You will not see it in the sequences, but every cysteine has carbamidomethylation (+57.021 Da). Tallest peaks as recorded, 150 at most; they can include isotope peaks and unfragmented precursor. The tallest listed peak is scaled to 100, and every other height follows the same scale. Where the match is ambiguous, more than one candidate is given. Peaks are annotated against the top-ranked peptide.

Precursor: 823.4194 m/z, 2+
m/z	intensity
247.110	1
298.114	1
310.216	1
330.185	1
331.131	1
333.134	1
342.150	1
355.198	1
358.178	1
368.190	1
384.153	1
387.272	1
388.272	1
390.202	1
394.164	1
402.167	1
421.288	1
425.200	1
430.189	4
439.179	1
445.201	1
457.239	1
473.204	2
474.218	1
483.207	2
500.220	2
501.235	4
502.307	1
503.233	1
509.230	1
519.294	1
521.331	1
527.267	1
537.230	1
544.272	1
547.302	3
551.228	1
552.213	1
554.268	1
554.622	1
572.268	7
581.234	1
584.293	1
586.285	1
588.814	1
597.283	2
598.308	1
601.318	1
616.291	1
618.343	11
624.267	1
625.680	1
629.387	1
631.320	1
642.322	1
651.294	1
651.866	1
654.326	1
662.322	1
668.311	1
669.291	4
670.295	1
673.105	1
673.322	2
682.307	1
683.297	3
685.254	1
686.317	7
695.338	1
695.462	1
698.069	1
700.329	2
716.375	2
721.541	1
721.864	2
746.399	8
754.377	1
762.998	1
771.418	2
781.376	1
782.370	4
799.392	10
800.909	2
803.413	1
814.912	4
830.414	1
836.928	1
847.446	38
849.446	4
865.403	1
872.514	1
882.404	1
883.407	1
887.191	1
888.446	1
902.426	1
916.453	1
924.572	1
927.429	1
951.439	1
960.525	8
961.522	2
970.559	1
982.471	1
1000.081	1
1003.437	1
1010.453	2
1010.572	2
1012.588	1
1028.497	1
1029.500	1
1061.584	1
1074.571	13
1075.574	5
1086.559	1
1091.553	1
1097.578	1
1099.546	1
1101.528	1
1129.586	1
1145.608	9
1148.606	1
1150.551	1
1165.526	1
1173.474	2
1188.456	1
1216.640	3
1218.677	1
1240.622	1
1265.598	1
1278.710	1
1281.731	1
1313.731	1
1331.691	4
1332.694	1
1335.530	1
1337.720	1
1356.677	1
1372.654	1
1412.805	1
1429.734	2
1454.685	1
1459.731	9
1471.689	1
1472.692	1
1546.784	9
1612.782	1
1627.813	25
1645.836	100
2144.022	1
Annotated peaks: 1645.84 = precursor, 847.45 = y(7), 1074.57 = y(9), 618.34 = y(5), 799.39 = b(8), 1145.61 = y(10), 1459.73 = y(13), 1546.78 = y(14), 746.40 = y(6), 960.53 = y(8), 572.27 = b(6), 686.32 = b(7), 1075.57 = y(9) M+1, 669.29 = b(7)-NH3, 430.19 = b(4), 501.24 = b(5), 782.37 = b(8)-NH3, 1331.69 = y(12), 814.91 = precursor-NH3++, 547.30 = y(4), 1216.64 = y(11), 721.86 = y(13)-NH3++, 961.52 = y(8) M+1, 1332.69 = y(12) M+1, 1099.55 = b(11), 544.27 = a(6), 1028.50 = b(10), 781.38 = b(8)-H2O, 830.41 = y(7)-NH3, 670.30 = b(7)-NH3 M+1, 387.27 = y(3), 1029.50 = b(10) M+1, 668.31 = b(7)-H2O, 601.32 = y(5)-NH3, 554.27 = b(6)-H2O, 1454.69 = b(14)-NH3, 388.27 = y(3) M+1, 1372.65 = b(13), 457.24 = internal NITQ
Ranked matches:
  VSQDAANITQACLVR | almost certain, 99%
Modifications: only the fixed ones
Theoretical neutral mass: 1644.8254 Da
Share of listed intensity explained: 69%
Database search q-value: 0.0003
Protein match: Large ribosomal subunit protein uL6 alpha-beta domain-containing protein (L914_13817, W2KPB4)
Location: 151-165
Taxon: Phytophthora nicotianae
Measured neutral mass: 1644.824 Da

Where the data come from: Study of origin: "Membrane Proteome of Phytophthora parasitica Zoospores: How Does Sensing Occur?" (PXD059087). Sample species: Phytophthora nicotianae. The sample: material: zoospore cell body membrane fraction; time: zoospore stage; medium: V8 liquid medium, then 2% water agar for 7 days, zoospores released in water; extract: membrane-enriched (Mem-PER), SDS-PAGE gel band in-gel tryptic digest. The sample was digested using trypsin. Analysis was carried out on timsTOF Pro.